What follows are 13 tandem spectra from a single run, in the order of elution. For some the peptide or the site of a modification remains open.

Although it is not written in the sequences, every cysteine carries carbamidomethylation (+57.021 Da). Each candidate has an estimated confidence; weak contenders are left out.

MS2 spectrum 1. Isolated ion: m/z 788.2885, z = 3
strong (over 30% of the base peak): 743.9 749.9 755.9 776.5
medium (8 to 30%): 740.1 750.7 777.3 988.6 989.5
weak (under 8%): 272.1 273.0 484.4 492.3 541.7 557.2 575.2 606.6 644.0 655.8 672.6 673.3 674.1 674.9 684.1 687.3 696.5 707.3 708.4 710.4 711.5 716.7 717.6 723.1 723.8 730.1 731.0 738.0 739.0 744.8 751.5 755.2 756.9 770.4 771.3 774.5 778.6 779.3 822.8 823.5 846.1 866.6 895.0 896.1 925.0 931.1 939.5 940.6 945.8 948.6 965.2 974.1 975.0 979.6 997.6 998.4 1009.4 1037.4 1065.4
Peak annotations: 272.1 = y2, 484.4 = y8(2+), 895.0 = y15(2+), 974.1 = y17(2+), 997.6 = b19-H3PO4(2+), 755.9 = parent-H3PO4(3+)
Best hit: ESEAGTGSS(ph)EHEDGEREGS(ph)PR
Reliability: leaning, 75%
Other candidates: ESEAGTGS(ph)SEHEDGEREGS(ph)PR (doubtful, 20%)
The site of the modification is ambiguous.
From protein: DmX-like protein 2 (Dmxl2, Q8BPN8)
Precursor neutral mass: 2361.844 Da

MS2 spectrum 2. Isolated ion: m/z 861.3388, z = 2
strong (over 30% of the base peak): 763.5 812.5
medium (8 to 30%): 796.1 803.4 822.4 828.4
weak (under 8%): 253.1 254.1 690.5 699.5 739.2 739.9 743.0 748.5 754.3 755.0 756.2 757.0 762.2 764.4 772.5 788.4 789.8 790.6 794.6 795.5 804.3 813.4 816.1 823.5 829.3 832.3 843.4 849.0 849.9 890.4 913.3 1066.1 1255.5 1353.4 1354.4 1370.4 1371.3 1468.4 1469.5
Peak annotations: none
Best hit: unassigned
Precursor neutral mass: 1720.663 Da

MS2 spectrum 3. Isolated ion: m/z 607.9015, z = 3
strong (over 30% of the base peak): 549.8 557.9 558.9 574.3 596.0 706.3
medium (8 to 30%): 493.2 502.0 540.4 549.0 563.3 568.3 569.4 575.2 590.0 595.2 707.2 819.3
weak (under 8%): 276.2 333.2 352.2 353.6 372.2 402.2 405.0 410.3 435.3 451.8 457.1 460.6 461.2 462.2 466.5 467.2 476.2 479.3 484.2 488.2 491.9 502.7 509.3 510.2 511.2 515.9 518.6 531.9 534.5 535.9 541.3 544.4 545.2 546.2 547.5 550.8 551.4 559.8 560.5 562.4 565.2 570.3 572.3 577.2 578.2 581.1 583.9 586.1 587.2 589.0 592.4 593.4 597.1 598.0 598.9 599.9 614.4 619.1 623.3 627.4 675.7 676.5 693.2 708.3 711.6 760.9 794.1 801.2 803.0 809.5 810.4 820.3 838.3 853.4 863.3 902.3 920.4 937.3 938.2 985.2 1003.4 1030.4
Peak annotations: 577.2 = y5, 706.3 = y6, 819.3 = y7, 511.2 = y9(2+), 568.3 = y10(2+), 586.1 = b5, 502.0 = b9(2+), 558.9 = b10(2+), 493.2 = b9-H2O(2+), 549.8 = b10-H2O(2+), 574.3 = b11-H3PO4(2+), 578.2 = y5+i, 707.2 = y6+i, 820.3 = y7+i
Best hit: ES(ph)SDSTNTTIEDEDAK
Reliability: tentative, 50%
Other candidates: ESS(ph)DSTNTTIEDEDAK (doubtful, 35%); ESSDS(ph)TNTTIEDEDAK (doubtful, 15%)
The site of the modification is ambiguous.
From protein: Calcium/calmodulin-dependent protein kinase type II subunit beta (Camk2b, P28652)
Precursor neutral mass: 1820.683 Da

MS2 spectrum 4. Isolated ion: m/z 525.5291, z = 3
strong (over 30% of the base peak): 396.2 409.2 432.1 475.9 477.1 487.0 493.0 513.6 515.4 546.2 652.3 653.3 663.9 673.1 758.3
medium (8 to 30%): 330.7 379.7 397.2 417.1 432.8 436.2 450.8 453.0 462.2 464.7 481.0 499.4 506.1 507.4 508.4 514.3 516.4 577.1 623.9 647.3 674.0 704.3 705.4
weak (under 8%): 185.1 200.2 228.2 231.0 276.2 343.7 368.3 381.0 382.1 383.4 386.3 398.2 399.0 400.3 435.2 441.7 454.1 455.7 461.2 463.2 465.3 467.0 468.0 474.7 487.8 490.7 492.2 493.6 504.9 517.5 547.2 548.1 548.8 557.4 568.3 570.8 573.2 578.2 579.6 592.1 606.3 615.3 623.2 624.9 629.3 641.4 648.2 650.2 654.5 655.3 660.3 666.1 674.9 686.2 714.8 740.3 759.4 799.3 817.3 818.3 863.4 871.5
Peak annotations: 276.2 = y2, 462.2 = y4, 577.1 = y5, 758.3 = y6, 379.7 = y6(2+), 871.5 = y7, 436.2 = y7(2+), 464.7 = y8(2+), 515.4 = y9(2+), 673.1 = y12(2+), 231.0 = b2, 417.1 = b4, 546.2 = b5, 647.3 = b6, 704.3 = b7, 817.3 = b8, 409.2 = b8(2+), 660.3 = y6-H3PO4, 330.7 = y6-H3PO4(2+), 623.9 = y12-H3PO4(2+), 450.8 = b9-H3PO4(2+), 508.4 = b10-H3PO4(2+), 493.0 = parent-H3PO4(3+), 463.2 = y4+i, 547.2 = b5+i, 578.2 = y5+i, 648.2 = b6+i, 705.4 = b7+i, 759.4 = y6+i, 818.3 = b8+i
Best hit: DDDAETGLT(ph)DGEEK
Reliability: confident, 99%
Other candidates: nothing close
PTMs: phosphorylation on T9
Error: -0.9 ppm
From protein: Synaptotagmin-1 (Syt1, P46096)
Precursor neutral mass: 1573.565 Da

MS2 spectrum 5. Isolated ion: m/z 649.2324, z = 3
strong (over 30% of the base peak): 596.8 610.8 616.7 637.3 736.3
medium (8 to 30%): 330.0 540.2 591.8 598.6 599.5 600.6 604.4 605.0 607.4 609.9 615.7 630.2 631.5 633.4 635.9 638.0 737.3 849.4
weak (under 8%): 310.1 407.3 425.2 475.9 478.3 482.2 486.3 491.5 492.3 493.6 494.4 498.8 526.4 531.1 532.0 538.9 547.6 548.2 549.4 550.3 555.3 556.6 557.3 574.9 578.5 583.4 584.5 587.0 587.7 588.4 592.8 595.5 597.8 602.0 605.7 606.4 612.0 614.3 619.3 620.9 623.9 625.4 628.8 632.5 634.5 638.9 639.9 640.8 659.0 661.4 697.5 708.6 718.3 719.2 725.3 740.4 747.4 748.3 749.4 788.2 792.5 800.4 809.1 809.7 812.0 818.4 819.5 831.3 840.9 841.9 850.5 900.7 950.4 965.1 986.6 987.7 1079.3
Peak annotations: 607.4 = y5, 736.3 = y6, 849.4 = y7, 950.4 = y8, 540.2 = b9-H2O(2+), 596.8 = b10-H2O(2+), 616.7 = parent-H3PO4(3+), 737.3 = y6+i, 850.5 = y7+i
Best hit: ES(ph)S(ph)ESTNTTIEDEDTK
Reliability: tentative, 40%
Other candidates: ESS(ph)ES(ph)TNTTIEDEDTK (doubtful, 20%); ES(ph)SES(ph)TNTTIEDEDTK (doubtful, 20%); ESS(ph)EST(ph)NTTIEDEDTK (doubtful, 5%)
The site of the modification is ambiguous.
From protein: Calcium/calmodulin-dependent protein kinase type II subunit alpha (Camk2a, P11798)
Precursor neutral mass: 1944.675 Da

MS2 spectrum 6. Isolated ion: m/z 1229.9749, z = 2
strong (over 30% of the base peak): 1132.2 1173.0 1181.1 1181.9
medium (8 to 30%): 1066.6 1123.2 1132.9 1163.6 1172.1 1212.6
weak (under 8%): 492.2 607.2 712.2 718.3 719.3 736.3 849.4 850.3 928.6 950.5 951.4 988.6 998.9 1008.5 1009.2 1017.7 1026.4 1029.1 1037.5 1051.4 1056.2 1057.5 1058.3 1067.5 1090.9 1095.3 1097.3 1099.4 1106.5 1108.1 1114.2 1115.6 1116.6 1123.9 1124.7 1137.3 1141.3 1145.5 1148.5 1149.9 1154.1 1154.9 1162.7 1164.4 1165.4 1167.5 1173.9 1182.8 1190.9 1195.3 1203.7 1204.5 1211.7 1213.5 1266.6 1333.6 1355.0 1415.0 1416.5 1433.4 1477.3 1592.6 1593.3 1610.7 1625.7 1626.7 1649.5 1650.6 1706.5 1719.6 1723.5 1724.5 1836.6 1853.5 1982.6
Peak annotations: 492.2 = y4, 607.2 = y5, 736.3 = y6, 849.4 = y7, 950.5 = y8, 1051.4 = y9, 1037.5 = y17(2+), 1115.6 = y19(2+), 1173.0 = y20(2+), 1026.4 = b9, 988.6 = y17-H3PO4(2+), 1066.6 = y19-H3PO4(2+), 1123.9 = y20-H3PO4(2+), 712.2 = b7-H3PO4, 1625.7 = b15-H3PO4, 1057.5 = b19-H3PO4(2+), 1181.1 = parent-H3PO4(2+), 850.3 = y7+i, 951.4 = y8+i, 1626.7 = b15-H3PO4+i
Best hit: NDGVKES(ph)SES(ph)TNTTIEDEDTK
Reliability: leaning, 80%
Other candidates: NDGVKES(ph)SEST(ph)NTTIEDEDTK (doubtful, 10%); NDGVKESS(ph)ES(ph)TNTTIEDEDTK (doubtful, 5%)
The site of the modification is ambiguous.
From protein: Calcium/calmodulin-dependent protein kinase type II subunit alpha (Camk2a, P11798)
Precursor neutral mass: 2457.935 Da

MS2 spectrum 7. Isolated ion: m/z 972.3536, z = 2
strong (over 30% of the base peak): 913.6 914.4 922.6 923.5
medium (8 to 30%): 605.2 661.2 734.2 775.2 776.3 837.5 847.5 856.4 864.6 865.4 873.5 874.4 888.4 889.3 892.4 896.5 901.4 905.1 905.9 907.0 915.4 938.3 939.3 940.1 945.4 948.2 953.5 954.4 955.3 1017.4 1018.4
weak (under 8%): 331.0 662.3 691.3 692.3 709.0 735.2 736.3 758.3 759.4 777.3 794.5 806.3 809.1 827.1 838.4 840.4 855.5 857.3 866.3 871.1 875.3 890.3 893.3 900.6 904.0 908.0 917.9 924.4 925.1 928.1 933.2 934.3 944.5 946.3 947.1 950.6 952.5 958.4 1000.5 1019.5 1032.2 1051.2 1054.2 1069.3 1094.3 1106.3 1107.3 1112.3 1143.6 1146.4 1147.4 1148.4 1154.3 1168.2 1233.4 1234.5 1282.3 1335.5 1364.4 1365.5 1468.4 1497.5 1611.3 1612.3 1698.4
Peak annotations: 605.2 = y5, 734.2 = y6, 847.5 = y7, 1497.5 = y12, 864.6 = y14(2+), 1112.3 = b10-H3PO4, 888.4 = a8, 1069.3 = a9
Best hit: ESTESSNT(ph)T(ph)IEDEDVK
Reliability: doubtful, 15%
Other candidates: ESTES(ph)SNT(ph)TIEDEDVK (doubtful, 10%); ESTES(ph)S(ph)NTTIEDEDVK (doubtful, 10%); ESTESS(ph)NT(ph)TIEDEDVK (doubtful, 10%); something else (tentative, 55%)
The site of the modification is ambiguous.
Precursor neutral mass: 1942.693 Da

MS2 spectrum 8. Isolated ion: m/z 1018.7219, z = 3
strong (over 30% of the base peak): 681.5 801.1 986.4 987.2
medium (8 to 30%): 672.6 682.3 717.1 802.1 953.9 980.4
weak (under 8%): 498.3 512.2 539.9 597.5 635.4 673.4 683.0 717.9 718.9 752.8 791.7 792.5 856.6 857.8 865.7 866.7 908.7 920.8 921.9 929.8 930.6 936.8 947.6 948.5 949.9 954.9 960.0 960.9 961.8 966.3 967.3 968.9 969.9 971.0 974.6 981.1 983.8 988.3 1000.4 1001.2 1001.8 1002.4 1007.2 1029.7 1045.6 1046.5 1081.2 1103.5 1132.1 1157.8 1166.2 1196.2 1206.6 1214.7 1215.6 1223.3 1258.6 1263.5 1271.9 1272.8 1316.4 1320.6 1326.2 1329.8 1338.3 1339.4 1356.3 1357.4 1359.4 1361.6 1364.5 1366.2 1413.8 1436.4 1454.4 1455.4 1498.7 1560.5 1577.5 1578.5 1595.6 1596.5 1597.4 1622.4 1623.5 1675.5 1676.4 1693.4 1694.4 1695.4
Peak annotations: 539.9 = y9(2+), 597.5 = y10(2+), 681.5 = y12(2+), 717.1 = y13(2+), 801.1 = y15(2+), 865.7 = y16(2+), 1214.7 = y22(2+), 1271.9 = y23(2+), 966.3 = b8, 1081.2 = b9, 1454.4 = b12, 1693.4 = b15, 672.6 = y12-H2O(2+), 1356.3 = b12-H3PO4, 1595.6 = b15-H3PO4, 986.4 = parent-H3PO4(3+), 1357.4 = b12-H3PO4+i, 1455.4 = b12+i, 1596.5 = b15-H3PO4+i, 1694.4 = b15+i
Best hit: T(ph)QSDDS(ph)GDDDEEPAAPADNSELHHTLK
Reliability: tentative, 55%
Other candidates: TQS(ph)DDS(ph)GDDDEEPAAPADNSELHHTLK (tentative, 40%)
The site of the modification is ambiguous.
From protein: Oxysterol-binding protein 2 (Osbp2, Q5QNQ6)
Precursor neutral mass: 3053.144 Da

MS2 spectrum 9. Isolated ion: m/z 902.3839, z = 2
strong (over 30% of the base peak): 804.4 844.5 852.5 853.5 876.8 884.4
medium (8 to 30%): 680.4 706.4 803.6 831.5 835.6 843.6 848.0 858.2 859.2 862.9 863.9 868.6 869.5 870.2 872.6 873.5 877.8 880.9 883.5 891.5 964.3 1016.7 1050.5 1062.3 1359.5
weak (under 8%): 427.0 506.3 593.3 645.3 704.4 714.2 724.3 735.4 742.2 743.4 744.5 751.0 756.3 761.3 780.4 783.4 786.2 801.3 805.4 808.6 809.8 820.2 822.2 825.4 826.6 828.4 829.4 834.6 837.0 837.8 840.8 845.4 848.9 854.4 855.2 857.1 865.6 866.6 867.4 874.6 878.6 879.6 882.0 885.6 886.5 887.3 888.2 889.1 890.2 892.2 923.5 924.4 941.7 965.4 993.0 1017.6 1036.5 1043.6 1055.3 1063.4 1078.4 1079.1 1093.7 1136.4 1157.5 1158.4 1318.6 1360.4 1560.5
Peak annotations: 506.3 = y4, 593.3 = y5, 923.5 = y9, 1036.5 = y10, 761.3 = y7-H2O, 783.4 = b8-H3PO4, 853.5 = parent-H3PO4(2+), 924.4 = y9+i
Best hit: T(ph)HSTSSSIGSGESPFSR
Reliability: tentative, 50%
Other candidates: THSTSSS(ph)IGSGESPFSR (doubtful, 15%); THSTSS(ph)SIGSGESPFSR (doubtful, 10%); THSTS(ph)SSIGSGESPFSR (doubtful, 5%); something else (doubtful, 20%)
The site of the modification is ambiguous.
Precursor neutral mass: 1802.753 Da

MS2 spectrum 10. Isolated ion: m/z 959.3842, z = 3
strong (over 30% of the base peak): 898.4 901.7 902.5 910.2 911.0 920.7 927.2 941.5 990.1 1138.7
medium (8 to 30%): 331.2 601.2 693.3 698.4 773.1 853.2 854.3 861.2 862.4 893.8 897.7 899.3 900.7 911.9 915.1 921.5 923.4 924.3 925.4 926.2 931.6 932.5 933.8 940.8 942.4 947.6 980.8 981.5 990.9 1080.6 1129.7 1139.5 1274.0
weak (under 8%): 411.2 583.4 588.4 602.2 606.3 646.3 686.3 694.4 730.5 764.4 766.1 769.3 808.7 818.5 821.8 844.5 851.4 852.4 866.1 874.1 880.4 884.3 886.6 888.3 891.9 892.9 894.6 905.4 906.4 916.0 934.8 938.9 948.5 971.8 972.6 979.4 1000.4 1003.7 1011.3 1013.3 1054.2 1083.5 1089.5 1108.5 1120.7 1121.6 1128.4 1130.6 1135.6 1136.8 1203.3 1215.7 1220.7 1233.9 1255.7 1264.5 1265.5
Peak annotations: 331.2 = y3, 606.3 = y6, 693.3 = y7, 764.4 = y8, 851.4 = y9, 979.4 = y11, 1108.5 = y12, 941.5 = y19(2+), 990.1 = y20(2+), 1138.7 = y23(2+), 601.2 = b6, 698.4 = b7, 769.3 = b8, 898.4 = b9, 1274.0 = b26(2+), 880.4 = b9-H2O, 900.7 = b18-H3PO4(2+), 927.2 = parent-H3PO4(3+), 602.2 = b6+i, 852.4 = y9+i, 899.3 = b9+i
Best hit: EAAEAEPAEPS(ph)S(ph)PAAEAEGASASSTSSPK
Reliability: tentative, 60%
Other candidates: EAAEAEPAEPSS(ph)PAAEAEGAS(ph)ASSTSSPK (doubtful, 5%); EAAEAEPAEPSS(ph)PAAEAEGASASSTSS(ph)PK (doubtful, 5%); EAAEAEPAEPSSPAAEAEGASAS(ph)STSS(ph)PK (doubtful, 5%); something else (doubtful, 25%)
The site of the modification is ambiguous.
Precursor neutral mass: 2875.131 Da

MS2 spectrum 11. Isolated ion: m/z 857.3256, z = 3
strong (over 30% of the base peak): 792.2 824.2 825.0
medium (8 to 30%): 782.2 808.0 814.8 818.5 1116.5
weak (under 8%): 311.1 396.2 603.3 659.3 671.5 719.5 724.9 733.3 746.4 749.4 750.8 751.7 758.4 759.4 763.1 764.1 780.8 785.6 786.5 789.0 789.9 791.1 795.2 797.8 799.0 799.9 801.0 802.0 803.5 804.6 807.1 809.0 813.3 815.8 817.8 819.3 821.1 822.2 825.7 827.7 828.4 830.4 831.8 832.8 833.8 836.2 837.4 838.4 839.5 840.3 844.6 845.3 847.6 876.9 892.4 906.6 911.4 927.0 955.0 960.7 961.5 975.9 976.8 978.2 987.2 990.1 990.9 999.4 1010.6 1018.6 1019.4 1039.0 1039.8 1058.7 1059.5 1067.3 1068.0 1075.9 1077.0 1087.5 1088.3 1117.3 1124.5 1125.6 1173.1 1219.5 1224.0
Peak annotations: 892.4 = y16(2+), 1116.5 = y20(2+), 814.8 = y22(3+), 828.4 = y9-H2O, 927.0 = y17-H3PO4(2+), 1010.6 = y18-H3PO4(2+), 1039.0 = y19-H3PO4(2+), 749.4 = b14-H3PO4(2+), 782.2 = y22-H3PO4(3+) or y21(3+), 824.2 = parent-H3PO4(3+)
Best hit: AGPLGGS(ph)S(ph)YEEEEEEEGGGGGERK
Reliability: leaning, 75%
Other candidates: AGPLGGS(ph)SY(ph)EEEEEEEGGGGGERK (doubtful, 5%); something else (doubtful, 20%)
The site of the modification is ambiguous.
From protein: Nectin-1 (Nectin1, Q9JKF6)
Precursor neutral mass: 2568.955 Da

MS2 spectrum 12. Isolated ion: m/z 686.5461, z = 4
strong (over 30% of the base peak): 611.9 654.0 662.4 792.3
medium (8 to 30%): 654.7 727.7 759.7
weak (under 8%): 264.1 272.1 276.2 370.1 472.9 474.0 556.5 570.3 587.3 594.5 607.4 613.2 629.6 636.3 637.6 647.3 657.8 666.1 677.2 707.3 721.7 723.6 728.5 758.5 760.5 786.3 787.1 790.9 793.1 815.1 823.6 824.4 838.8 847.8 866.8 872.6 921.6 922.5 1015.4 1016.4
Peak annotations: 727.7 = y20(3+), 792.3 = y22(3+), 370.1 = b3, 790.9 = b23-H3PO4(3+), 759.7 = y21(3+) or y22-H3PO4(3+), 662.4 = parent-H3PO4(4+)
Best hit: MAS(ph)PPPSGPPSAAHTPFHQS(ph)PVEEK
Reliability: tentative, 55%
Other candidates: MAS(ph)PPPSGPPSAAHT(ph)PFHQSPVEEK (doubtful, 15%); MAS(ph)PPPSGPPS(ph)AAHTPFHQSPVEEK (doubtful, 10%); something else (doubtful, 20%)
The site of the modification is ambiguous.
Precursor neutral mass: 2742.155 Da

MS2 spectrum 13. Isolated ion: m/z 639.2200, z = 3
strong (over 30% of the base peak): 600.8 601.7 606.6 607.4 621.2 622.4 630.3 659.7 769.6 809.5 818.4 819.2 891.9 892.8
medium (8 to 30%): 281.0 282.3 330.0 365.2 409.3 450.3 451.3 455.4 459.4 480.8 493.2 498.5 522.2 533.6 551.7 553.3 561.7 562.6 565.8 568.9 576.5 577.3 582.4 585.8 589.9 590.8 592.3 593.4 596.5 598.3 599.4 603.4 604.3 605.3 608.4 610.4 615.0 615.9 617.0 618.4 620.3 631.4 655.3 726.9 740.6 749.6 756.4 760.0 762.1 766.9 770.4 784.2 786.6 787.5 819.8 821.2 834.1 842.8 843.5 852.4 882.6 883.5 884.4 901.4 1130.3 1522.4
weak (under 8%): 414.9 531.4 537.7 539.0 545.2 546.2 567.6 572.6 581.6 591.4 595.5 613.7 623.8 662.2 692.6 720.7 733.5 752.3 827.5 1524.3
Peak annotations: 281.0 = y2, 451.3 = y4, 598.3 = y5, 655.3 = y6, 901.4 = y8, 604.3 = b5, 1130.3 = b9, 565.8 = b9(2+), 659.7 = b11(2+), 733.5 = b12(2+), 1522.4 = b13, 762.1 = b13(2+), 818.4 = b14(2+), 891.9 = b15(2+), 459.4 = b8-H3PO4(2+), 582.4 = b10-H3PO4(2+), 622.4 = b10-H2O(2+), 769.6 = b14-H3PO4(2+), 809.5 = b14-H2O(2+), 842.8 = b15-H3PO4(2+), 606.6 = parent-H3PO4(3+)
Best hit: EESEES(ph)EDDMGFGLFD
Reliability: tentative, 50%
Other candidates: EESEES(ph)DEDMGFGLFD (doubtful, 35%); EES(ph)EESEDDMGFGLFD (doubtful, 5%)
Precursor neutral mass: 1914.638 Da

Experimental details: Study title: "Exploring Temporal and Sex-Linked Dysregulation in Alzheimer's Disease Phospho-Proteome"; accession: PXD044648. Organism(s): Mus musculus. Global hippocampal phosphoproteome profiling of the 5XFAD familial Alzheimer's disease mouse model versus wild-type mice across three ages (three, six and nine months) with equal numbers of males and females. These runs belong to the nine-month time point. Experimental condition: material: hippocampus; time: 9 months of age; extract: TiO2-enriched phosphopeptides. Enzymatic digestion was performed using trypsin. Tandem mass spectra were obtained on LTQ Orbitrap Elite by means of CID fragmentation. Fragment masses are of low resolution, good to about 0.5 m/z.